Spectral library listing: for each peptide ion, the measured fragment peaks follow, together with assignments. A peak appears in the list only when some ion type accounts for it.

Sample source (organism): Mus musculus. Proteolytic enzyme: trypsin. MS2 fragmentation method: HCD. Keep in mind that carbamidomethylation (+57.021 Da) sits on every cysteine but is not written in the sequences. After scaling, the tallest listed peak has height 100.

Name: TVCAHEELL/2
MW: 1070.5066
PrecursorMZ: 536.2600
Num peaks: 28
102.055 8 imm(E)
110.072 15 imm(H)
132.102 17 y1
133.043 6 imm(C(cam))
173.128 100 a2
183.113 4 b2-H2O
201.123 19 b2
209.103 3 internal AH
215.139 4 internal EL-CO
243.133 2 internal EL
245.186 5 y2
259.092 4 internal EE
267.109 7 internal HE
338.145 2 internal AHE
369.133 11 internal CAH
378.140 3 internal HEE-H2O
396.151 6 internal HEE
467.189 3 internal AHEE
498.176 10 internal CAHE
509.236 3 internal HEEL
541.255 3 a5
569.250 4 b5
640.329 5 y5
698.292 6 b6
799.339 2 a7
827.334 15 b7
871.396 8 y7
940.420 3 b8
Confidence: 0.99